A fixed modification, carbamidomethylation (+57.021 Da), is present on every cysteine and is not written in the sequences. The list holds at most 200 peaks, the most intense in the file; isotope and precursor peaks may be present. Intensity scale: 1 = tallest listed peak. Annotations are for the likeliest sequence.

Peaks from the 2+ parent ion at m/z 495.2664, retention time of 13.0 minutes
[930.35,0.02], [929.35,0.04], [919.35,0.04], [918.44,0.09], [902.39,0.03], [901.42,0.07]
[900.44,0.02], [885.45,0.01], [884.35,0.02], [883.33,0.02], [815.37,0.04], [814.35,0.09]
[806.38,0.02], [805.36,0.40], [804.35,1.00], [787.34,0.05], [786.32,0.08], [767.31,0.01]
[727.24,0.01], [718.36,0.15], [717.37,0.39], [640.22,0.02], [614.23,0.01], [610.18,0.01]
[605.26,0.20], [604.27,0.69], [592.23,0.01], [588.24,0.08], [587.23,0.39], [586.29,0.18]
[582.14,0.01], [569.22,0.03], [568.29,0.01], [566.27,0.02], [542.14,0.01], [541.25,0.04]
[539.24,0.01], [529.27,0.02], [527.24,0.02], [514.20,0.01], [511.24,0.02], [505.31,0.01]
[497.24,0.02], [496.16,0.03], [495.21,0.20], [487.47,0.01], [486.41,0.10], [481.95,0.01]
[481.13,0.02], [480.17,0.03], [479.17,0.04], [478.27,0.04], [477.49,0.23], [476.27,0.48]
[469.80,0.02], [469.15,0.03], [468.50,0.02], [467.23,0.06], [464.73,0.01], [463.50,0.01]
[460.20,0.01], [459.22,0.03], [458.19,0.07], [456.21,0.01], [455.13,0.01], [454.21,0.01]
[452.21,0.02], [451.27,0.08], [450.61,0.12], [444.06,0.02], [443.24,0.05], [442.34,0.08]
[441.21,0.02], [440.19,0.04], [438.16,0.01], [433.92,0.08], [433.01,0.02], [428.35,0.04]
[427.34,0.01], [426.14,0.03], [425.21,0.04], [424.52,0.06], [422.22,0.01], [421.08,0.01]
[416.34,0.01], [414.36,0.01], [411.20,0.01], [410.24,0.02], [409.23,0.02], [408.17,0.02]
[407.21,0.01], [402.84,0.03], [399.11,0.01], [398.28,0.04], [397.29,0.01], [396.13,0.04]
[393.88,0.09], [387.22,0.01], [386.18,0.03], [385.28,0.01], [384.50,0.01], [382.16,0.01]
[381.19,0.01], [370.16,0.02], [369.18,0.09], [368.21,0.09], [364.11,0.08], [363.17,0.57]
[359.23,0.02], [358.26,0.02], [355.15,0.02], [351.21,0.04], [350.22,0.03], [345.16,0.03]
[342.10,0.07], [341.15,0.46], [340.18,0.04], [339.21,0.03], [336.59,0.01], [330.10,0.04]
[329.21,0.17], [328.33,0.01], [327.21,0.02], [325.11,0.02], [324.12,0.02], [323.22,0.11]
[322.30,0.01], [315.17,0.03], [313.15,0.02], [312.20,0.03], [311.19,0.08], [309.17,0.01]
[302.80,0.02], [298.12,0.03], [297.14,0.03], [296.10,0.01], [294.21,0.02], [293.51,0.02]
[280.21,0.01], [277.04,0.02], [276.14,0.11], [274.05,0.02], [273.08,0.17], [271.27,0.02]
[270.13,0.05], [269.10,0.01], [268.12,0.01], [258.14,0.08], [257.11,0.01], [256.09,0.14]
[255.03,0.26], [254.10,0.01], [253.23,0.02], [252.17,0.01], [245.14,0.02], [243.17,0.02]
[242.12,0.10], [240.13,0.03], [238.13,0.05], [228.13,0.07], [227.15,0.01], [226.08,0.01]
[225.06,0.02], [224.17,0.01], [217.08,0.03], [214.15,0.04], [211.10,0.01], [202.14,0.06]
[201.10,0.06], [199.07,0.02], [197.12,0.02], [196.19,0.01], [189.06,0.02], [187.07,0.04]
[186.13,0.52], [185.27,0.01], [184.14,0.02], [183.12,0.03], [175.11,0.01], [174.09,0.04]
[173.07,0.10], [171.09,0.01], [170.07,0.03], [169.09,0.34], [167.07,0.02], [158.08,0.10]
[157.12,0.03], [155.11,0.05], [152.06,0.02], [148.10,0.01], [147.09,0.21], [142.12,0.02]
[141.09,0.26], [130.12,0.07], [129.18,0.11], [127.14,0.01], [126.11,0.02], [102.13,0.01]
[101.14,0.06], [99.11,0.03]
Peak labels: 147.09 is y1; 276.14 is y2; 363.17 is y3; 476.27 is y4; 604.27 is y5; 717.37 is y6; 804.35 is y7; 918.44 is y8; 186.13 is b2; 273.08 is b3; 386.18 is b4; 258.14 is y2-H2O; 345.16 is y3-H2O; 458.19 is y4-H2O; 586.29 is y5-H2O; 393.88 is y7-H2O²⁺; 900.44 is y8-H2O; 901.42 is y8-NH3; 169.09 is b2-NH3; 255.03 is b3-H2O; 368.21 is b4-H2O; 369.18 is b4-NH3; 158.08 is a2; 245.14 is a3; 486.41 is p-H2O²⁺; 364.11 is y3 13C; 370.16 is b4-NH3 13C; 387.22 is b4 13C; 605.26 is y5 13C; 718.36 is y6 13C; 805.36 is y7 13C; 902.39 is y8-NH3 13C; 919.35 is y8 13C
Best hit: ANSLQISEK
How sure: 99%
PTMs: none | Monoisotopic mass: 988.5189 Da | Mass error: -0.7 ppm | Share of listed intensity explained: 51% | Cleavages seen: 8 of 8 | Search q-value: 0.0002 | Protein: Nebulin (NEB, P20929) | Species: Homo sapiens | Residues whose order the peaks leave open: none

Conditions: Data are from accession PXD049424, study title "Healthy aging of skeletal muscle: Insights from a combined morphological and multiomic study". Sample species: Homo sapiens. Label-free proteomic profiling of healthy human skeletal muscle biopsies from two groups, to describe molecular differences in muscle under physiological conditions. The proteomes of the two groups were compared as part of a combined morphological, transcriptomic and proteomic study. Sample details: material: skeletal muscle biopsy; clinical group: healthy (no neuromuscular disorder); extract: whole tissue protein lysate, tryptic digest. For digestion, trypsin was used. Acquisition: HCD on Orbitrap Fusion Lumos. Fragment m/z values are accurate only to about 0.5.